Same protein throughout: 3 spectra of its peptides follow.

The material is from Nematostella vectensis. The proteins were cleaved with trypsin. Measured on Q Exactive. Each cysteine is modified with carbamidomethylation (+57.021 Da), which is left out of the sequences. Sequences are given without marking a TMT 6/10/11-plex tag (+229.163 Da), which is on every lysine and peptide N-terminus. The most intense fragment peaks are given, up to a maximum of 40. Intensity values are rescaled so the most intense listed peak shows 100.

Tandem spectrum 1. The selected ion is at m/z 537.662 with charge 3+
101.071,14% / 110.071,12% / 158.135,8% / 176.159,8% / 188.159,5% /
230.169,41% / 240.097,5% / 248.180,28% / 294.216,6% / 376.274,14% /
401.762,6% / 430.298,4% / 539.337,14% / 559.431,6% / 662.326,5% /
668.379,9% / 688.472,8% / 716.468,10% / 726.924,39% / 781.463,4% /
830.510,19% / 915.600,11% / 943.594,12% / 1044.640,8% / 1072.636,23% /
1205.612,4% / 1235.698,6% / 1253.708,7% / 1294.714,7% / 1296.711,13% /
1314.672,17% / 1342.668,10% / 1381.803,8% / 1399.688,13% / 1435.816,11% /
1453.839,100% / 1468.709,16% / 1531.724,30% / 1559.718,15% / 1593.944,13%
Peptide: KENLEYK (high)
Explained peaks:
- y1, 376.274
- y2, 539.337
- y3, 668.379
- y4, 781.463
- b1 2+, 294.216
- b2, 716.468
- b3, 830.510
- b4, 943.594
- b5, 1072.636
- b6, 1235.698
- a1, 559.431
- a2, 688.472
- a4, 915.600
- a5, 1044.640
- tag ion, 230.169

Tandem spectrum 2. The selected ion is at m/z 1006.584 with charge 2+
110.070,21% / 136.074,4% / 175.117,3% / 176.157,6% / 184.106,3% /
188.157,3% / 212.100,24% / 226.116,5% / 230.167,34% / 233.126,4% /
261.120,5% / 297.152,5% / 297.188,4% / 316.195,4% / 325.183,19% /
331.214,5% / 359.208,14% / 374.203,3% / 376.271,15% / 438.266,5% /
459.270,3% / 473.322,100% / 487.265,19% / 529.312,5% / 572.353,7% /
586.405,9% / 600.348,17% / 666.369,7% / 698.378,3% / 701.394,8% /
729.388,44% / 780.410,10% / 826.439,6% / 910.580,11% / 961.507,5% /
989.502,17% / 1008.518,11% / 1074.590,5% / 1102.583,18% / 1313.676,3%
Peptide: EQLEPYLPNIIPK (fairly high)
Explained peaks:
- y1, 376.271
- y2, 473.322
- y3, 586.405
- y6, 910.580
- b1, 359.208
- b2, 487.265
- b3, 600.348
- b4, 729.388
- b5, 826.439
- b6, 989.502
- b7, 1102.583
- b9, 1313.676
- a1, 331.214
- a2, 459.270
- a3, 572.353
- a4, 701.394
- a6, 961.507
- a7, 1074.590
- int PN-CO, 184.106
- int PN, 212.100
- int PY-CO, 233.126
- int PY, 261.120
- int LPN, 325.183
- int PYL, 374.203
- int LPNI, 438.266
- int PYLPNI, 698.378
- immonium Y, 136.074
- tag ion, 230.167

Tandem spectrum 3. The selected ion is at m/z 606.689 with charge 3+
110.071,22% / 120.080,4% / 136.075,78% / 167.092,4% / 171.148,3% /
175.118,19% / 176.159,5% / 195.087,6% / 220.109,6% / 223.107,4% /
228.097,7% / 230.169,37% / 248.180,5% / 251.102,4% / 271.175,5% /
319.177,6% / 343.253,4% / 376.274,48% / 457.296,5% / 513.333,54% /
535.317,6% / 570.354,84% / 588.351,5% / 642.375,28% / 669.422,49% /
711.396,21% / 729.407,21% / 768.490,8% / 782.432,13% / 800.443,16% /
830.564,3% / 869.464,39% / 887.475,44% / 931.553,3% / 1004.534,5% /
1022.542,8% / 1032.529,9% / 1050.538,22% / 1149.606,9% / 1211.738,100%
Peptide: LNNASASYVVGHK (fairly high)
Explained peaks:
- y1, 376.274
- y2, 513.333
- y3, 570.354
- y4, 669.422
- y5, 768.490
- y6, 931.553
- b1, 343.253
- b2, 457.296
- b4, 642.375
- b5, 729.407
- b6, 800.443
- b7, 887.475
- b8, 1050.538
- b9, 1149.606
- b5-H2O, 711.396
- b6-H2O, 782.432
- b7-H2O, 869.464
- b8-H2O, 1032.529
- a8, 1022.542
- int GH-CO, 167.092
- int GH, 195.087
- int SY-CO, 223.107
- int SY, 251.102
- immonium H, 110.071
- immonium Y, 136.075
- tag ion, 230.169

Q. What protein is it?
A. Proteasome-associated protein ECM29 homolog (NEMVEDRAFT_v1g100515, A7S164).